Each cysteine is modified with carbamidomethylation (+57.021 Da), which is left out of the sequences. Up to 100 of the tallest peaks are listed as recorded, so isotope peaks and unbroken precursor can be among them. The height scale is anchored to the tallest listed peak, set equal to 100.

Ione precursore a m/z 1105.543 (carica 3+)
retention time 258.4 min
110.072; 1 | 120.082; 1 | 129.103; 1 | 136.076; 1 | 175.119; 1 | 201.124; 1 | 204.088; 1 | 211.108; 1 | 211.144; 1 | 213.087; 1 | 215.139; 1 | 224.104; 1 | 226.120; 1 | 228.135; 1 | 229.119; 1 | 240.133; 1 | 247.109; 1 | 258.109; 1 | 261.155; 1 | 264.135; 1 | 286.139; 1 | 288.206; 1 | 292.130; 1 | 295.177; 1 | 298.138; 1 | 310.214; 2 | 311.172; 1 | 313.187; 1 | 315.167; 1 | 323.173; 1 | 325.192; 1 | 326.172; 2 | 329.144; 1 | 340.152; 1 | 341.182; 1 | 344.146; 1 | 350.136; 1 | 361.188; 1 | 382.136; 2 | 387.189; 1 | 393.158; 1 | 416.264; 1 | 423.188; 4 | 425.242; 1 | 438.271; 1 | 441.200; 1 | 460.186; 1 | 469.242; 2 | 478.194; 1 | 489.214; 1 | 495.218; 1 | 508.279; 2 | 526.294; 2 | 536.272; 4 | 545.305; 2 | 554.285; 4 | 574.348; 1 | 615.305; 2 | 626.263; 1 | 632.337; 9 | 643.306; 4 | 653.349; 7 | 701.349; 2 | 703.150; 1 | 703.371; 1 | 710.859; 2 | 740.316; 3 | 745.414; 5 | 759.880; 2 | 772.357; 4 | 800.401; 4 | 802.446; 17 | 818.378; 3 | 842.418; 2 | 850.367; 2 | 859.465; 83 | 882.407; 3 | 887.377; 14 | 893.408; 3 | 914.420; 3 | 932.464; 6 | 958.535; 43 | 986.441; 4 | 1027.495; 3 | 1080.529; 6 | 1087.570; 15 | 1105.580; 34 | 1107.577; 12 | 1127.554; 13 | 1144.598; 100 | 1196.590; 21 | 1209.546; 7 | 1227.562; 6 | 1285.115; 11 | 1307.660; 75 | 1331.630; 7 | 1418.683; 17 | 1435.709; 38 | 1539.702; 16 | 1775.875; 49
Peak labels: 110.072 is Imm-H; 120.082 is Imm-F; 136.076 is Imm-Y; 175.119 is y(1)+; 201.124 is a(2)+; 211.108 is b(2)-H2O+; 211.144 is internal PL; 213.087 is internal DP; 228.135 is internal VQ; 229.119 is b(2)+; 258.109 is internal EQ; 264.135 is internal QY-CO; 286.139 is internal GEV; 288.206 is y(2)+; 292.130 is internal QY; 310.214 is internal PLV; 315.167 is internal SVQ; 326.172 is internal DPL; 341.182 is internal PGSV; 344.146 is b(3)+; 350.136 is internal YGE; 361.188 is internal VFN; 382.136 is internal HED; 387.189 is internal GLSE; 393.158 is internal FNM; 416.264 is y(3)+; 423.188 is b(4)-H2O+; 425.242 is internal VDPL; 441.200 is b(4)+; 469.242 is internal PGSVQ; 478.194 is internal QYGE; 495.218 is internal LHED; 536.272 is b(5)-H2O+; 545.305 is y(4)+; 554.285 is b(5)+; 615.305 is y(5)-NH3+; 632.337 is y(5)+; 653.349 is b(6)+; 745.414 is y(6)+; 802.446 is y(7)+; 859.465 is y(8)+; 882.407 is b(16)-NH3++; 958.535 is y(9)+; 1027.495 is b(9)-H2O+; 1087.570 is y(10)+; 1127.554 is y(11)-NH3+; 1144.598 is y(11)+; 1307.660 is y(12)+; 1331.630 is y(24)++; 1418.683 is y(13)-NH3+; 1435.709 is y(13)+; 1539.702 is b(13)+; 1775.875 is y(17)+
Suggested sequence: EVDPLVFNMLHEDPGSVQYGEVGGLSEQIR
ID confidence: 99%
Modifications: none
Monoisotopic mass: 3313.5925 Da
Matched intensity: 76%
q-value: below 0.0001
From protein: 26S proteasome regulatory ATPase subunit,putative (BN1205_068990, B9PN40)
Protein positions: 124-153
Precursor neutral mass: 3313.607 Da
Order not fixed by the main ion series: E1-V2, F7-D13, P14-V17

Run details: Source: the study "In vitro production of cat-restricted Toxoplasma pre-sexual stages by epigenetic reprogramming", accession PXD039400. The study covers Homo sapiens and Toxoplasma gondii RH. The sample: strain: RH AP2XII-1 mAID / AP2XI-2 mAID; material: infected human foreskin fibroblast cells; genotype: AP2XII-1 and AP2XI-2 conditional double knockdown (auxin-inducible degron); treatment: indole-3-acetic acid (AP2 depletion); time: 48 h; medium: DMEM with 10% fetal bovine serum. Digestion was done with trypsin. MS used: Q Exactive HF.